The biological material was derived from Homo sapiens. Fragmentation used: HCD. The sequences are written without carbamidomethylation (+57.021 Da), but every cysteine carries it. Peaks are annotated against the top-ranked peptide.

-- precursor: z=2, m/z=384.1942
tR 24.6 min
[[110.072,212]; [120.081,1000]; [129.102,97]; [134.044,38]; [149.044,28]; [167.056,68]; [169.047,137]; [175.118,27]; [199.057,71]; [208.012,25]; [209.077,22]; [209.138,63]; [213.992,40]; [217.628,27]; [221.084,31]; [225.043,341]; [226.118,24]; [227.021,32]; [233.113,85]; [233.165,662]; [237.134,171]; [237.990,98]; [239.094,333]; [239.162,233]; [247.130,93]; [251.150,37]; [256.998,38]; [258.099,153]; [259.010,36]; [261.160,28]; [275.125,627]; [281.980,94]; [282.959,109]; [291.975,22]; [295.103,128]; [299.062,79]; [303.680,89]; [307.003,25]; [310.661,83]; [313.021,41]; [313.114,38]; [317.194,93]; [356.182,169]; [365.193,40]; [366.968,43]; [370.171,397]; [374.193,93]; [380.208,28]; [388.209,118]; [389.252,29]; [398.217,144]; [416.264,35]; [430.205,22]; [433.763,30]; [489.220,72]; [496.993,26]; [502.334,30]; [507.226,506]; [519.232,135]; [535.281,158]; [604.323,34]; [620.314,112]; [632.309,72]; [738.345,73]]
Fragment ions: imm(F) 120.081, a2 233.165, HH internal 275.125, y4 507.226, y3 370.171, imm(H) 110.072, HV internal 237.134, b4 535.281, b3 398.217, IHH internal 388.209, y5 620.314, HH-CO internal 247.130, HHV internal 374.193, y2 233.113, y5++ 310.661, y4-H2O 489.220, HV-CO internal 209.138, y1 134.044, IH internal 251.150, b3-H2O 380.208, b2 261.160
ID: FIHHVN[+0.9840] - near certain, 98%
Calculated monoisotopic mass: 766.3762 Da
Precursor error: -3.1 ppm
Bond coverage: 5 of 5